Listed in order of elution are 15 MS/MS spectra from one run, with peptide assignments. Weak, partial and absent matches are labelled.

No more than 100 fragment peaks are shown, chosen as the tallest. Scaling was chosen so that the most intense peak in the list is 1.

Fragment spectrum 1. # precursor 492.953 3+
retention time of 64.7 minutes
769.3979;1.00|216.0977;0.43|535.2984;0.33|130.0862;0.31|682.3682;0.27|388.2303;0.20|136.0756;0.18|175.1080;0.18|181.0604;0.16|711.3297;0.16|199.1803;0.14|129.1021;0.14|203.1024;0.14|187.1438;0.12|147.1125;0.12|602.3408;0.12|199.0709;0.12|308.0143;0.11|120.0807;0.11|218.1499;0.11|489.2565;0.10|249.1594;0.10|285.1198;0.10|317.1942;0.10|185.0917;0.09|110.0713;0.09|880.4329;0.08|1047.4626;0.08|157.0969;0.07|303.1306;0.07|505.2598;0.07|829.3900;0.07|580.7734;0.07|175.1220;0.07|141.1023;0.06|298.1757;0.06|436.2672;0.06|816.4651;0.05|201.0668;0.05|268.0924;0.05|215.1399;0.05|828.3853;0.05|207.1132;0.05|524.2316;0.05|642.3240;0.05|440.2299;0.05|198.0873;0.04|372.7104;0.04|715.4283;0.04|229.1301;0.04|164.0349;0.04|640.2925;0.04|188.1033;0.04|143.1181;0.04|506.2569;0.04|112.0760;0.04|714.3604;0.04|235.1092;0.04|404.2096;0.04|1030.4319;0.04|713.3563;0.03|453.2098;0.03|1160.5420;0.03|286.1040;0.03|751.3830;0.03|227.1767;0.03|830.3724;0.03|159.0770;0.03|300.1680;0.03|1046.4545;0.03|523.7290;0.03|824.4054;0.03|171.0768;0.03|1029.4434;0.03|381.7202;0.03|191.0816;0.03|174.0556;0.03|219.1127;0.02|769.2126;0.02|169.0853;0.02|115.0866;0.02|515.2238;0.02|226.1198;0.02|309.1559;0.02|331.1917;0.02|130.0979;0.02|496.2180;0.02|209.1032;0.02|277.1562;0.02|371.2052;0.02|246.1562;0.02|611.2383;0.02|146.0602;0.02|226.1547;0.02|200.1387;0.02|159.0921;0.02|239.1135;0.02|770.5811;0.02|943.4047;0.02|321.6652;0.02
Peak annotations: 175.1220 is y1, 489.2565 is y4, 602.3408 is y5, 715.4283 is y6, 816.4651 is y7, 436.2672 is b3, 331.1917 is b5^2, 381.7202 is b6^2, 372.7104 is b6-18^2, 110.0713 is immonium H, 159.0921 is immonium W
Ranking:
- KIH(+57.02)PQTIIAGWR [0.40]

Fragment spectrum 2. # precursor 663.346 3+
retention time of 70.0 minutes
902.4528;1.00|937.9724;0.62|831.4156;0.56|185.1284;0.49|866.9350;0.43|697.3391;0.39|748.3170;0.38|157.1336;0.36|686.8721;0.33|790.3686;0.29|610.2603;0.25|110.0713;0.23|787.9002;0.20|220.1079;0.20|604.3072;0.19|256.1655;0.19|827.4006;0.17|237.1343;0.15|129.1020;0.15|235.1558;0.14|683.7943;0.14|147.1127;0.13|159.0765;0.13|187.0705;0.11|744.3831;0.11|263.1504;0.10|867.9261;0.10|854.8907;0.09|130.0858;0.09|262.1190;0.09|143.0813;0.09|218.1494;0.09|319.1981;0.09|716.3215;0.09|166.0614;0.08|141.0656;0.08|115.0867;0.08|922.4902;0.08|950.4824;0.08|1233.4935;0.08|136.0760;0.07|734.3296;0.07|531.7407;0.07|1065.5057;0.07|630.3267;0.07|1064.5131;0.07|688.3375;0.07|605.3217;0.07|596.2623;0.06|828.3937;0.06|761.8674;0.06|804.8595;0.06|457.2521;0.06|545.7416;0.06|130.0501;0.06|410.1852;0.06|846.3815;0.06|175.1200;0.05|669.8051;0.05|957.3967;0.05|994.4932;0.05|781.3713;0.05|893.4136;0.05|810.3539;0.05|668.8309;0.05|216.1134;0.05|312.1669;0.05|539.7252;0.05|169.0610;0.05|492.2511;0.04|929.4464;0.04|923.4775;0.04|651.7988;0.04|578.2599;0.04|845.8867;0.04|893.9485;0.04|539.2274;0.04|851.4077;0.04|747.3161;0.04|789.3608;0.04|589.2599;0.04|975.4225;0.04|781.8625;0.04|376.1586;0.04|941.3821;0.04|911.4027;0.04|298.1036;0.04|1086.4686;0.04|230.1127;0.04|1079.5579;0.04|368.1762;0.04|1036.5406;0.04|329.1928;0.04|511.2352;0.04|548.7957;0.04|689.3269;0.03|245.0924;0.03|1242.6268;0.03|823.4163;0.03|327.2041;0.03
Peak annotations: 175.1200 is y1, 329.1928 is y3, 457.2521 is y4, 827.4006 is y8, 492.2511 is y9^2, 548.7957 is y10^2, 630.3267 is y11^2, 686.8721 is y12^2, 744.3831 is y13^2, 787.9002 is y14^2, 831.4156 is y15^2, 866.9350 is y16^2, 902.4528 is y17^2, 937.9724 is y18^2, 185.1284 is b2, 256.1655 is b3, 327.2041 is b4, 312.1669 is y3-17, 1079.5579 is y10-17, 1242.6268 is y11-17, 157.1336 is a2, 115.0867 is internal-AA-28, 141.0656 is internal-AS-18, 143.0813 is internal-AA, 159.0765 is internal-AS, 230.1127 is internal-AAS, 136.0760 is immonium Y
Ranking:
- IAAASSDLYLRPGSEQPGR [0.99]

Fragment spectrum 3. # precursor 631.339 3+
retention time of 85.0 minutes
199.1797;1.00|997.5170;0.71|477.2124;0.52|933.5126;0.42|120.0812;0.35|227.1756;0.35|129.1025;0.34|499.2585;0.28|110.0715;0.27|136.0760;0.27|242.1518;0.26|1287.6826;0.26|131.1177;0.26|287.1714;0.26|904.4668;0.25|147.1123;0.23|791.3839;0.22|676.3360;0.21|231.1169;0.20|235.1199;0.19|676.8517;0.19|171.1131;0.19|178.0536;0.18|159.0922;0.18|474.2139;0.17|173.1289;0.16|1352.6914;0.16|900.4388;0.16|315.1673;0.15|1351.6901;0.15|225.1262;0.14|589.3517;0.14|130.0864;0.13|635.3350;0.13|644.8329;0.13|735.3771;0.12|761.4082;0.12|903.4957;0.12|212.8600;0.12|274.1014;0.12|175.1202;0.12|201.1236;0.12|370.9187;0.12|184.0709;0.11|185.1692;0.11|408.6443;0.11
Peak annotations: 147.1123 is y1, 791.3839 is y6, 904.4668 is y7, 676.3360 is y12^2, 227.1756 is b2, 1352.6914 is b14, 676.8517 is b14^2, 129.1025 is y1-18, 130.0864 is y1-17, 199.1797 is a2, 315.1673 is internal-LGSG, 110.0715 is immonium H, 120.0812 is immonium F
Ranking:
- ILGSGISSSSVLH(+57.02)GM(+15.99)VFK [0.35]

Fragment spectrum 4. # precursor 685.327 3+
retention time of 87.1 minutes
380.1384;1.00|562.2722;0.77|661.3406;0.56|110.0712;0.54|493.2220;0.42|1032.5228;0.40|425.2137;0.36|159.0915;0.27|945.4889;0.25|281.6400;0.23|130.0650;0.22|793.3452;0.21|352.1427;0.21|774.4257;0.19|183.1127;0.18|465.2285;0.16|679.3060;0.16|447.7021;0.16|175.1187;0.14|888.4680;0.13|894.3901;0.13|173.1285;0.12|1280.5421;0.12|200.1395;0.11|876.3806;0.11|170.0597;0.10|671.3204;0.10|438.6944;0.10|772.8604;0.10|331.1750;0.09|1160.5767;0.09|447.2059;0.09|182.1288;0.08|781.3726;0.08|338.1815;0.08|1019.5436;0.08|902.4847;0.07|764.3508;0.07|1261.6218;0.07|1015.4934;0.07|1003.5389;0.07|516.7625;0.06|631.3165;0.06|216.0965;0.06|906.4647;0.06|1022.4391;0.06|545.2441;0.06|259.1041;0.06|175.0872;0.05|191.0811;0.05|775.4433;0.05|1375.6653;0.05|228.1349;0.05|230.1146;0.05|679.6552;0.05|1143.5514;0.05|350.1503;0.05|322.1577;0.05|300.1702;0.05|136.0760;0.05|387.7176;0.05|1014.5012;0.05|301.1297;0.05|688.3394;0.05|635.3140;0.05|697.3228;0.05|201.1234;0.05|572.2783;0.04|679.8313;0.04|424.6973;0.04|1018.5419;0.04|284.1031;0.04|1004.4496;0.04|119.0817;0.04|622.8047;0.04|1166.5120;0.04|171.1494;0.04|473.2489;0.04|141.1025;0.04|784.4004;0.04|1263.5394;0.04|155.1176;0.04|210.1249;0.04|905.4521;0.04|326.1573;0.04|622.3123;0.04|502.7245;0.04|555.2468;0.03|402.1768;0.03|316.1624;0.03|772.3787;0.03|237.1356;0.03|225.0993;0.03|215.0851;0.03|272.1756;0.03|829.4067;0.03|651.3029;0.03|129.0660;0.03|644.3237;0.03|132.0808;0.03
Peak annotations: 175.1187 is y1, 338.1815 is y2, 425.2137 is y3, 562.2722 is y4, 281.6400 is y4^2, 661.3406 is y5, 331.1750 is y5^2, 774.4257 is y6, 387.7176 is y6^2, 888.4680 is y7, 945.4889 is y8, 473.2489 is y8^2, 1032.5228 is y9, 516.7625 is y9^2, 1160.5767 is y10, 1261.6218 is y11, 631.3165 is y11^2, 1375.6653 is y12, 688.3394 is y12^2, 781.3726 is y13^2, 380.1384 is b3, 493.2220 is b4, 679.3060 is b5, 793.3452 is b6, 894.3901 is b7, 447.7021 is b7^2, 1022.4391 is b8, 555.2468 is b9^2, 1166.5120 is b10, 1280.5421 is b11, 697.3228 is b12^2, 545.2441 is y4-17, 1014.5012 is y9-18, 1015.4934 is y9-17, 1143.5514 is y10-17, 572.2783 is y10-17^2, 622.3123 is y11-18^2, 622.8047 is y11-17^2, 679.8313 is y12-17^2, 772.3787 is y13-18^2, 772.8604 is y13-17^2, 829.4067 is y14-17^2, 876.3806 is b7-18, 438.6944 is b7-18^2, 1004.4496 is b8-18, 502.7245 is b8-18^2, 215.0851 is a2, 352.1427 is a3, 465.2285 is a4, 651.3029 is a5, 679.6552 is parent-17^3, 200.1395 is internal-NL-28, 216.0965 is internal-NT, 225.0993 is internal-HS, 228.1349 is internal-NL, 230.1146 is internal-TQ, 237.1356 is internal-VH, 259.1041 is internal-SGN, 272.1756 is internal-IW-28, 300.1702 is internal-IW, 301.1297 is internal-WN, 402.1768 is internal-WNT, 110.0712 is immonium H, 136.0760 is immonium Y, 159.0915 is immonium W
Ranking:
- C(+39.99)VHIWNTQSGNLVHSYR [0.70]

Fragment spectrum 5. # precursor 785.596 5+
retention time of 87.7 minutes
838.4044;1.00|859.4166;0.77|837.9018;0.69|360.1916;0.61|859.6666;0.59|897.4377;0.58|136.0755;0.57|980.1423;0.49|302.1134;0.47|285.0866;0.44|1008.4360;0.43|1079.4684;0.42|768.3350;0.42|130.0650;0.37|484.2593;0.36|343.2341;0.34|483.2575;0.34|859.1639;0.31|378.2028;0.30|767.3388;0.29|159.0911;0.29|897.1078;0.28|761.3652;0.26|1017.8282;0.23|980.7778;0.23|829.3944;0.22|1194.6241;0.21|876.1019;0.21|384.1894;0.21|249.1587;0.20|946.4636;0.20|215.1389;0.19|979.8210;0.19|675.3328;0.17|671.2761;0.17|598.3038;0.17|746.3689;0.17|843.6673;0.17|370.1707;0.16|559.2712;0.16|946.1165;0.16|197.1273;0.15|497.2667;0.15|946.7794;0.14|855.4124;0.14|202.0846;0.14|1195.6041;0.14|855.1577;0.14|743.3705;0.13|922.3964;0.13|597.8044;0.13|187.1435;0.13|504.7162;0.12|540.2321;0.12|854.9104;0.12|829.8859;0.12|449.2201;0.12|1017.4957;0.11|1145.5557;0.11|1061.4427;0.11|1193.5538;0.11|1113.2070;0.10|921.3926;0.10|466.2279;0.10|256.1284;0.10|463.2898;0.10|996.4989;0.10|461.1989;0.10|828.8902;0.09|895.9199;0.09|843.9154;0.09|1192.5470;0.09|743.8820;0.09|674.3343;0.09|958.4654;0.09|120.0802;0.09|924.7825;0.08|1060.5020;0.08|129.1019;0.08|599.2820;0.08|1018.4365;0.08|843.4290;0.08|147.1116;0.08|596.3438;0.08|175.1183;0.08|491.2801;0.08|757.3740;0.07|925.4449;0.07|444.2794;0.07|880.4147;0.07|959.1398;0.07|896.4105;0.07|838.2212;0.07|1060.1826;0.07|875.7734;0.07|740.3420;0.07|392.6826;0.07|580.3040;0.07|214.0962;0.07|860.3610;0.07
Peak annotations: 175.1183 is y1, 675.3328 is y7, 746.3689 is y8, 996.4989 is y10, 1194.6241 is y12, 597.8044 is y12^2, 743.3705 is y15^2, 897.1078 is y26^3, 946.1165 is y27^3, 979.8210 is y28^3, 1017.4957 is y29^3, 215.1389 is b2, 378.2028 is b3, 491.2801 is b4, 1060.1826 is b29^3, 197.1273 is b2-18, 360.1916 is b3-18, 187.1435 is a2, 463.2898 is a4, 120.0802 is immonium F, 136.0755 is immonium Y, 598.3038 is y12^2+i, 897.4377 is y26^3+i, 1017.8282 is y29^3+i
Ranking:
- ITYIPGTQITFPPRPYNSASM(+15.99)SPGHPTHLAAAASAER [0.80]
- ITYIP(+15.99)GTQITFPPRPYNSASMSPGHPTHLAAAASAER [0.05]

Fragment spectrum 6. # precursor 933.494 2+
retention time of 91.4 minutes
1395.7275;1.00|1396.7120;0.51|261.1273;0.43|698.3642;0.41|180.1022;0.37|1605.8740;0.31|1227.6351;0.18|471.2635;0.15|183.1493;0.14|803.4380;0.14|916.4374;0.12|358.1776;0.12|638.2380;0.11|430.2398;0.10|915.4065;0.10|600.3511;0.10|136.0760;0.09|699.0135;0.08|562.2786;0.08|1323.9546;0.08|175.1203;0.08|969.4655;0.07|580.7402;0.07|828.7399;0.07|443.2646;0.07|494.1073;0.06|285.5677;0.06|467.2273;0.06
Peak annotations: 175.1203 is y1, 430.2398 is y4, 600.3511 is y6, 1227.6351 is y13, 1395.7275 is y15, 698.3642 is y15^2, 1605.8740 is y17, 803.4380 is y17^2, 261.1273 is b2, 358.1776 is b3, 471.2635 is b4, 467.2273 is internal-PAGGPS
Ranking:
- IM(+15.99)PLPAGGPSISQ(+0.98)GLPASR [0.80]

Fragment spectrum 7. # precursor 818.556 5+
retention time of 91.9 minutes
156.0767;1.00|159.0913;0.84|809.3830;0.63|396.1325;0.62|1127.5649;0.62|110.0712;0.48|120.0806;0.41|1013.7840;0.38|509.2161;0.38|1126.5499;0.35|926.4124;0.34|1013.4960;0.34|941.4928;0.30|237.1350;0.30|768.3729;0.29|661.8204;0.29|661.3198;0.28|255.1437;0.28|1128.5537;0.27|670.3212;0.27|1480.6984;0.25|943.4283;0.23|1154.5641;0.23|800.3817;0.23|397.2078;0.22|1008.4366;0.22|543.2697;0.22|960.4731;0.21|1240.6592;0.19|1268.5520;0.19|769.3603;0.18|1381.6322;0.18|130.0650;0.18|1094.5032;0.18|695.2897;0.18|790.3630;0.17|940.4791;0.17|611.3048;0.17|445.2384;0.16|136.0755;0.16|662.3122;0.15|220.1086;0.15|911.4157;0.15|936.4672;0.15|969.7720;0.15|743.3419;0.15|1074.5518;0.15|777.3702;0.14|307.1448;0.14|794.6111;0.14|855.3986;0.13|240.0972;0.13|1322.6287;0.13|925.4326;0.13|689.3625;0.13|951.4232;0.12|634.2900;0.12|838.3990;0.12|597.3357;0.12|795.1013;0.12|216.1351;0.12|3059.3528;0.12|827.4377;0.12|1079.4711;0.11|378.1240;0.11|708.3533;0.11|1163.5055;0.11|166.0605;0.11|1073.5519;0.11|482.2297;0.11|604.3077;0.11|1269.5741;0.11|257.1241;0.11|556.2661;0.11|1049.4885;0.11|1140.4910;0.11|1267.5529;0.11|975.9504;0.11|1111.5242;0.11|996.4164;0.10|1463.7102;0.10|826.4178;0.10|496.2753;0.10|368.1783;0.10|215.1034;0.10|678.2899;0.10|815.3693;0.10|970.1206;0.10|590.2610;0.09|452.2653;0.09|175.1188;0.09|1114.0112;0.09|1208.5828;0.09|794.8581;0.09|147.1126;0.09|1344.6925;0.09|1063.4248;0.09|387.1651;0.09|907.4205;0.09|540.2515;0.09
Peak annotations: 175.1188 is y1, 257.1241 is b2, 943.4283 is b8, 1111.5242 is b10, 556.2661 is b10^2, 670.3212 is b12^2, 777.3702 is b14^2, 1114.0112 is b19^2, 240.0972 is b2-17, 387.1651 is b3-17, 925.4326 is b8-18, 926.4124 is b8-17, 1094.5032 is b10-17, 604.3077 is b11-17^2, 1322.6287 is b12-17, 661.3198 is b12-18^2, 661.8204 is b12-17^2, 768.3729 is b14-18^2, 397.2078 is internal-PALD, 496.2753 is internal-PALDV, 540.2515 is internal-PFHSA, 611.3048 is internal-PALDVD, 110.0712 is immonium H, 120.0806 is immonium F, 159.0913 is immonium W
Ranking:
- QQFPFHSAPALDVDWQNNMTFASC(+57.02)STDM(+15.99)C(+57.02)IHVC(+57.02)R picked at isotope +2 [0.45]
- QQFPFHSAPALDVDWQNNM(+15.99)TFASC(+57.02)STDMC(+57.02)IHVC(+57.02)R picked at isotope +2 [0.10]

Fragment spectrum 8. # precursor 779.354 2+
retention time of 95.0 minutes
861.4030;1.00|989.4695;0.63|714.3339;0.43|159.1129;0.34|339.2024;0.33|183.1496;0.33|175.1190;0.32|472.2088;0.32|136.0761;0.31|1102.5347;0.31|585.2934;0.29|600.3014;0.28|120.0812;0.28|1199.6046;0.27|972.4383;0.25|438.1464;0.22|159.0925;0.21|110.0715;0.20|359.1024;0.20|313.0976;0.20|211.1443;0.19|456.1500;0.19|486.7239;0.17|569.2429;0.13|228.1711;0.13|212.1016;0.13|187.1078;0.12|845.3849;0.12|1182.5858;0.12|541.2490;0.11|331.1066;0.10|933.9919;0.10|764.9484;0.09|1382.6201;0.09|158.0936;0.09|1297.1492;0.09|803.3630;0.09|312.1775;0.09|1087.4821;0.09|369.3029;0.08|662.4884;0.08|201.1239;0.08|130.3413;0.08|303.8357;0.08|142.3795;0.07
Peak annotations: 175.1190 is y1, 312.1775 is y2, 472.2088 is y3, 585.2934 is y4, 714.3339 is y5, 861.4030 is y6, 989.4695 is y7, 1102.5347 is y8, 1199.6046 is y9, 600.3014 is y9^2, 359.1024 is b3, 456.1500 is b4, 569.2429 is b5, 158.0936 is y1-17, 972.4383 is y7-17, 486.7239 is y7-17^2, 1182.5858 is y9-17, 438.1464 is b4-18, 331.1066 is a3, 183.1496 is internal-PL-28, 211.1443 is internal-PL, 339.2024 is internal-PLQ, 110.0715 is immonium H, 120.0812 is immonium F
Ranking:
- C(+57.02)N(-17.03)TPLQFELC(+57.02)HR [0.75]

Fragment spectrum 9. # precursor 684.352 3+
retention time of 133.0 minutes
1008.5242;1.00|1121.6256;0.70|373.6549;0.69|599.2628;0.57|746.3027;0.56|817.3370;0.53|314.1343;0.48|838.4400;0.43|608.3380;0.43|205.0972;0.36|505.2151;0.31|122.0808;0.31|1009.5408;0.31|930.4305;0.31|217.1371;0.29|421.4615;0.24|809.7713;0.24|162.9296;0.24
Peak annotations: 608.3380 is y5, 838.4400 is y7, 1008.5242 is y9, 1121.6256 is y10, 314.1343 is b3, 599.2628 is b6, 746.3027 is b7, 817.3370 is b8, 930.4305 is b9
Ranking:
- (+26.02)-EGTIGDM(+15.99)AILGITESFQVK [0.40]

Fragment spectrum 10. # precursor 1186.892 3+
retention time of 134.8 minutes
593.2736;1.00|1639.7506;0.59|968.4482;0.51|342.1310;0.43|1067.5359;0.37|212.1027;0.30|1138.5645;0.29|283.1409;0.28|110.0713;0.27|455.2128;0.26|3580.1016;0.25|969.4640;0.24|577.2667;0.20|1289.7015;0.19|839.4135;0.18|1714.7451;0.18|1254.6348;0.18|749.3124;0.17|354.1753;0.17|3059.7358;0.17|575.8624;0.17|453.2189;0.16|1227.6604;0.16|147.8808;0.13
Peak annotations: 577.2667 is y5, 749.3124 is y7, 593.2736 is y11^2, 1639.7506 is y15, 839.4135 is b8, 968.4482 is b9, 1067.5359 is b10, 1138.5645 is b11, 212.1027 is internal-PN, 283.1409 is internal-PNA, 342.1310 is internal-PDE, 354.1753 is internal-PNAA, 455.2128 is internal-PDEI
Ranking:
- (+26.02)-LGLGIDEDEVAAEEPNAAVPDEIPPLEGDEDASR [0.40]

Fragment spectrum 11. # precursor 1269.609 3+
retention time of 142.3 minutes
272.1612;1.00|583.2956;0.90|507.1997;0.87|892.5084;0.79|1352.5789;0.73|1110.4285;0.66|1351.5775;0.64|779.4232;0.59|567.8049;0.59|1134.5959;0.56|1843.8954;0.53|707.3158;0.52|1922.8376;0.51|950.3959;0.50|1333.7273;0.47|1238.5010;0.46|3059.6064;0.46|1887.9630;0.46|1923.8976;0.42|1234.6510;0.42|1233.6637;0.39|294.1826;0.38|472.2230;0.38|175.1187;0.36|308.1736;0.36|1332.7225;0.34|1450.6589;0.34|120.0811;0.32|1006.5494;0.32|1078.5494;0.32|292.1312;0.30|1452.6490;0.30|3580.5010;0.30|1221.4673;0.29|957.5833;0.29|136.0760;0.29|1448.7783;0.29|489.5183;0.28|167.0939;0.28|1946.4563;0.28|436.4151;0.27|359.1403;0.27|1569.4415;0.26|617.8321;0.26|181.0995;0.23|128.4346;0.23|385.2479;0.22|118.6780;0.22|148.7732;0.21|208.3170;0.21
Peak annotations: 175.1187 is y1, 507.1997 is y4, 707.3158 is y6, 950.3959 is y9, 1110.4285 is y10, 1238.5010 is y11, 1351.5775 is y12, 1450.6589 is y13, 308.1736 is b2, 583.2956 is b4, 779.4232 is b6, 892.5084 is b7, 1006.5494 is b8, 1134.5959 is b9, 567.8049 is b9^2, 1233.6637 is b10, 1332.7225 is b11, 1221.4673 is y11-17, 167.0939 is a1, 292.1312 is internal-YQ, 359.1403 is internal-PTC(+57.02), 472.2230 is internal-PTC(+57.02)I, 120.0811 is immonium F, 136.0760 is immonium Y, 1333.7273 is b11+i, 1352.5789 is y12+i
Ranking:
- (+57.02)-HLFQPVINQVVDFYQPTC(+57.02)IVLQC(+57.02)GADSLGC(+57.02)DR [0.65]
- H(+57.02)LFQPVINQVVDFYQPTC(+57.02)IVLQC(+57.02)GADSLGC(+57.02)DR [0.10]

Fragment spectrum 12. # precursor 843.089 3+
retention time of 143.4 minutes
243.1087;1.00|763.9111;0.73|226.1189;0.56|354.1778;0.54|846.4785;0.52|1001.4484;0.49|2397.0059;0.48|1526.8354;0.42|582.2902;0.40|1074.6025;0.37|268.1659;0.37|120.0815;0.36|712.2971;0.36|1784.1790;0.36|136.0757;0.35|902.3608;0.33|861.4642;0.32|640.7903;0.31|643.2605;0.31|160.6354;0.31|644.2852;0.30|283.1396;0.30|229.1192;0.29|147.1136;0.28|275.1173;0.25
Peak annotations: 147.1136 is y1, 846.4785 is y8, 1074.6025 is y10, 1526.8354 is y16, 763.9111 is y16^2, 243.1087 is b2, 643.2605 is b6, 902.3608 is b8, 1001.4484 is b9, 226.1189 is internal-PGA, 229.1192 is internal-ID, 283.1396 is internal-PGAG, 354.1778 is internal-PGAGA
Ranking:
- (+57.02)-NAIDDGC(+57.02)VVPGAGAVEVAMAEALIK [0.30]

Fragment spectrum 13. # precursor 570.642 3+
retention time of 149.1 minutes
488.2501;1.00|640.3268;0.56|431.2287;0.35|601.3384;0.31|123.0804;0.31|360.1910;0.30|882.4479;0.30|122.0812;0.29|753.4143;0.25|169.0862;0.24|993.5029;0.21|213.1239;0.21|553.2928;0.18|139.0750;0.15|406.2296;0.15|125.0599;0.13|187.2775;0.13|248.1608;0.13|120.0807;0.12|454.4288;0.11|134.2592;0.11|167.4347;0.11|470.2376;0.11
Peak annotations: 248.1608 is y2, 406.2296 is y4, 553.2928 is y5, 640.3268 is y6, 753.4143 is y7, 882.4479 is y8, 213.1239 is b2, 360.1910 is b3, 431.2287 is b4, 488.2501 is b5, 601.3384 is b6, 470.2376 is b5-18, 120.0807 is immonium F
Ranking:
- (+42.01)-LGFAGLVQEISFGTTK [0.90]

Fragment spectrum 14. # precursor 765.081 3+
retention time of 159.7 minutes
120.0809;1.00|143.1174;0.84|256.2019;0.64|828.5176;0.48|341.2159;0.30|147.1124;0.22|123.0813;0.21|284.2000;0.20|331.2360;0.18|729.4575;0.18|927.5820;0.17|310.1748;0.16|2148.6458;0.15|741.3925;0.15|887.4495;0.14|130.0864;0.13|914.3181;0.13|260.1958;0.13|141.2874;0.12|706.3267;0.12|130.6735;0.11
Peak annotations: 147.1124 is y1, 260.1958 is y2, 331.2360 is y3, 729.4575 is y7, 828.5176 is y8, 927.5820 is y9, 284.2000 is b2, 341.2159 is b3, 887.4495 is b8, 130.0864 is y1-17, 143.1174 is a1, 256.2019 is a2, 120.0809 is immonium F
Ranking:
- (+57.02)-IIGINGDFFANM(+15.99)VVDAVLAIK [0.35]

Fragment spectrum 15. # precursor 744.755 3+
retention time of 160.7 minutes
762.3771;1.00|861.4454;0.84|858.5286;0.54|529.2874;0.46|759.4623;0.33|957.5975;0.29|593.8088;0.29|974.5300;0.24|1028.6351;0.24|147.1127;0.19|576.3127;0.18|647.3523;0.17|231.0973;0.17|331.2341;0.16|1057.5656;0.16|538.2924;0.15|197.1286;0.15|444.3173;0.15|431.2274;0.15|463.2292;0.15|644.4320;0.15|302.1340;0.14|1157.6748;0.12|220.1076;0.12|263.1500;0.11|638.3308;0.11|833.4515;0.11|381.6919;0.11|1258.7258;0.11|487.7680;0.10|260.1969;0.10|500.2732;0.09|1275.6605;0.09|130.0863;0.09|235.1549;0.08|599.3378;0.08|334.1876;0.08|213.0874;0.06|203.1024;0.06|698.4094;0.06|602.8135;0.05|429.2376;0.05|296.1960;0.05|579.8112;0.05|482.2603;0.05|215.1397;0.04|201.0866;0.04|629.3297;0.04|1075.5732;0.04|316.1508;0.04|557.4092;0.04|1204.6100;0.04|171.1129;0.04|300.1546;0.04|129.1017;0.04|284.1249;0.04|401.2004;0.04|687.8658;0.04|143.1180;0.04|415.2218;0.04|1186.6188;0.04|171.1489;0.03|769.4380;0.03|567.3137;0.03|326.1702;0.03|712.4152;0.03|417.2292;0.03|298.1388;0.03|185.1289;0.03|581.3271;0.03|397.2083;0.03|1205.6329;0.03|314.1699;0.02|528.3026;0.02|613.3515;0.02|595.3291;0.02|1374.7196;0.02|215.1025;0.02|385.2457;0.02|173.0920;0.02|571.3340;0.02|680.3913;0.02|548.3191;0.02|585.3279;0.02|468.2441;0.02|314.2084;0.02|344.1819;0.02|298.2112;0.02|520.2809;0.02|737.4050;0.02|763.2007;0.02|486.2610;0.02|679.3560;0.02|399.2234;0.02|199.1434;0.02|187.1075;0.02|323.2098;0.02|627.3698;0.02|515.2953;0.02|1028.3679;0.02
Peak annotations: 147.1127 is y1, 260.1969 is y2, 331.2341 is y3, 444.3173 is y4, 644.4320 is y6, 759.4623 is y7, 858.5286 is y8, 957.5975 is y9, 1028.6351 is y10, 1157.6748 is y11, 1258.7258 is y12, 263.1500 is b2, 334.1876 is b3, 463.2292 is b4, 576.3127 is b5, 647.3523 is b6, 762.3771 is b7, 381.6919 is b7^2, 861.4454 is b8, 431.2274 is b8^2, 974.5300 is b9, 487.7680 is b9^2, 1075.5732 is b10, 538.2924 is b10^2, 1204.6100 is b11, 602.8135 is b11^2, 1275.6605 is b12, 638.3308 is b12^2, 1374.7196 is b13, 687.8658 is b13^2, 737.4050 is b14^2, 129.1017 is y1-18, 130.0863 is y1-17, 314.2084 is y3-17, 1057.5656 is b10-18, 529.2874 is b10-18^2, 1186.6188 is b11-18, 593.8088 is b11-18^2, 235.1549 is a2, 548.3191 is a5, 833.4515 is a8, 143.1180 is internal-AV-28, 171.1129 is internal-AV, 171.1489 is internal-VV-28, 173.0920 is internal-AE-28, 185.1289 is internal-LA, 187.1075 is internal-DV-28, 197.1286 is internal-LT-18, 199.1434 is internal-VV, 201.0866 is internal-AE, 203.1024 is internal-TE-28, 213.0874 is internal-TE-18, 215.1025 is internal-DV, 215.1397 is internal-LT, 231.0973 is internal-TE, 284.1249 is internal-TEA-18, 298.1388 is internal-DSI-18, 298.2112 is internal-ILA, 300.1546 is internal-LAD, 302.1340 is internal-TEA, 314.1699 is internal-AEL, 316.1508 is internal-DSI, 326.1702 is internal-LTE-18, 344.1819 is internal-LTE, 385.2457 is internal-SILA, 399.2234 is internal-LADV, 401.2004 is internal-TEAV, 415.2218 is internal-LTEA
Ranking:
- (+26.02)-VHAELADVLTEAVVDSILAIK [0.70]

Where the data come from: The digest was prepared with trypsin. Fragmentation | HCD.